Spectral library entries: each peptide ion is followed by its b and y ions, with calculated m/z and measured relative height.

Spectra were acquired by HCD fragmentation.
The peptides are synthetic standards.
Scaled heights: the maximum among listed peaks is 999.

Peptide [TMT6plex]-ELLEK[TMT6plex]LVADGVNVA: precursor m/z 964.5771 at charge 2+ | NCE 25
[303.166,20] [y(3)]
[359.213,30] [b(1)]
[459.256,10] [y(5)]
[472.297,20] [b(2)]
[574.283,20] [y(6)]
[585.381,20] [b(3)]
[642.421,110] [b(7)++]
[645.320,40] [y(7)]
[677.939,90] [b(8)++]
[714.424,30] [b(4)]
[735.453,629] [b(9)++]
[744.389,10] [y(8)]
[763.963,70] [b(10)++]
[813.498,410] [b(11)++]
[857.473,10] [y(9)]
[870.519,480] [b(12)++]
[920.053,999] [b(13)++]
[1071.681,20] [b(5)]
[1184.766,20] [b(6)]
[1214.731,20] [y(10)]
[1283.834,60] [b(7)]
[1343.773,10] [y(11)]
[1354.871,30] [b(8)]
[1469.898,20] [b(9)]
[1625.988,10] [b(11)]

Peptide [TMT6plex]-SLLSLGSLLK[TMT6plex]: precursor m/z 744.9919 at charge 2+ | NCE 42
[317.202,999] [b(1)]
[376.276,869] [y(1)]
[430.286,939] [b(2)]
[489.360,390] [y(2)]
[543.370,599] [b(3)]
[602.444,160] [y(3)]
[630.402,549] [b(4)]
[689.476,110] [y(4)]
[743.486,130] [b(5)]
[746.497,330] [y(5)]
[800.508,180] [b(6)]
[859.581,170] [y(6)]
[887.540,230] [b(7)]
[946.613,200] [y(7)]
[1000.624,80] [b(8)]
[1059.698,80] [y(8)]
[1113.708,50] [b(9)]
[1172.782,40] [y(9)]

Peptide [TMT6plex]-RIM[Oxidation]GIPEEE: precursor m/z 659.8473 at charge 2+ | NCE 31
[148.060,130] [y(1)]
[277.103,120] [y(2)]
[352.210,70] [b(4)++]
[386.271,50] [b(1)]
[408.752,250] [b(5)++]
[457.278,80] [b(6)++]
[503.198,999] [y(4)]
[521.799,340] [b(7)++]
[586.321,529] [b(8)++]
[703.412,50] [b(4)]
[816.496,480] [b(5)]
[1042.592,60] [b(7)]

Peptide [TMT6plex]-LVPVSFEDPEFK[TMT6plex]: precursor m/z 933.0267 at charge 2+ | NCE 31
[343.254,390] [b(1)]
[376.276,90] [y(1)]
[442.323,909] [b(2)]
[523.344,120] [y(2)]
[539.375,10] [b(3)]
[638.444,90] [b(4)]
[652.387,10] [y(3)]
[712.369,70] [y(10)++]
[725.476,40] [b(5)]
[749.440,999] [y(4)]
[761.903,40] [y(11)++]
[864.466,60] [y(5)]
[872.544,20] [b(6)]
[993.509,40] [y(6)]
[1001.587,40] [b(7)]
[1116.614,430] [b(8)]
[1140.578,40] [y(7)]
[1227.609,80] [y(8)]
[1326.678,10] [y(9)]
[1342.709,30] [b(10)]
[1423.731,490] [y(10)]
[1489.778,20] [b(11)]
[1522.799,60] [y(11)]

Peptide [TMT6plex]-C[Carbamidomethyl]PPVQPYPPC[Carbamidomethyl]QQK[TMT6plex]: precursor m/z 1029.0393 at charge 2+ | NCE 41
[376.276,160] [y(1)]
[390.201,569] [b(1)]
[487.254,110] [b(2)]
[493.768,100] [y(6)++]
[504.334,120] [y(2)]
[584.306,10] [b(3)]
[632.393,100] [y(3)]
[683.375,200] [b(4)]
[792.424,120] [y(4)]
[811.433,210] [b(5)]
[834.443,20] [y(12)++]
[889.476,380] [y(5)]
[986.529,999] [y(6)]
[1071.549,40] [b(7)]
[1149.592,50] [y(7)]
[1246.645,90] [y(8)]
[1570.825,10] [y(11)]

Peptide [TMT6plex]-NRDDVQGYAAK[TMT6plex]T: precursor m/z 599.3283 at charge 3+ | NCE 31
[120.066,20] [y(1)]
[250.661,20] [b(2)++]
[308.174,180] [b(3)++]
[365.688,999] [b(4)++]
[415.222,80] [b(5)++]
[477.323,140] [y(2)]
[479.251,260] [b(6)++]
[507.762,170] [b(7)++]
[548.361,270] [y(3)]
[589.294,320] [b(8)++]
[615.341,20] [b(3)]
[619.398,320] [y(4)]
[624.812,210] [b(9)++]
[660.331,100] [b(10)++]
[730.368,30] [b(4)]
[782.461,70] [y(5)]
[829.437,20] [b(5)]
[839.482,140] [y(6)]
[957.495,30] [b(6)]
[967.541,30] [y(7)]
[1014.517,20] [b(7)]
[1066.609,130] [y(8)]
[1177.580,10] [b(8)]
[1181.636,30] [y(9)]
[1319.654,10] [b(10)]